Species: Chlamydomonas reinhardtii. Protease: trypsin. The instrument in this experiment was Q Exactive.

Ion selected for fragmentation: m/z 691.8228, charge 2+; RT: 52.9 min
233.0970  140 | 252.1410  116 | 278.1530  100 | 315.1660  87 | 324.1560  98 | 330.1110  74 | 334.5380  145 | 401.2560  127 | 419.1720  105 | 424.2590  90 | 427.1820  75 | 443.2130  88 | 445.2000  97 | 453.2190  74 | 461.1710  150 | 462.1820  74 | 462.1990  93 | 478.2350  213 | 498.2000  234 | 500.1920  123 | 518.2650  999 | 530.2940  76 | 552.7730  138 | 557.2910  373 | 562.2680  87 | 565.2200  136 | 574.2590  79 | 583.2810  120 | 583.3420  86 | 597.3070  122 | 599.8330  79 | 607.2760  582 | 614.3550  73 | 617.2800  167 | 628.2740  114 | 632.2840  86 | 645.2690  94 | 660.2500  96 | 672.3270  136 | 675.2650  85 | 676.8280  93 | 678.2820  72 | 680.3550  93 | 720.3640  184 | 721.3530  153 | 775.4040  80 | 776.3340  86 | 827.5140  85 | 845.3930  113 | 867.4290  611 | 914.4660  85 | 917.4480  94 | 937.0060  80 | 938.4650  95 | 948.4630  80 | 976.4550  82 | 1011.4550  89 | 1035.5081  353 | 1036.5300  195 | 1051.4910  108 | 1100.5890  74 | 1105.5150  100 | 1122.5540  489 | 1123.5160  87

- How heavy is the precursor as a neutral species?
  1381.631 Da, where the mass equals 2 times (m/z − 1.00728).

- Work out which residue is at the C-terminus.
  Residue: lysine (K).

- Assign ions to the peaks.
  233.0970: a2
278.1530: y2
330.1110: b3-H2O
443.2130: IEAE internal
461.1710: EAEM internal
478.2350: y4
498.2000: b5-H2O
518.2650: y9^2
552.7730: y10-H2O^2
607.2760: y5
645.2690: b6-H2O
720.3640: y6
867.4290: y7
938.4650: y8
976.4550: b9
1035.5081: y9
1105.5150: y10-NH3
1122.5540: y10

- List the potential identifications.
  EMSPAFIEAEMK
Conf.: 0.99

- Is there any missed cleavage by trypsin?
  It has none.

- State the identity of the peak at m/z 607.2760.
  m/z 607.2760 is assigned as y5, that is, the last 5 residues (EAEMK), charge 1+.

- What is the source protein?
  NAD(P) transhydrogenase, mitochondrial (CHLRE_01g054500v5, A8JCP5), residues 299 to 310.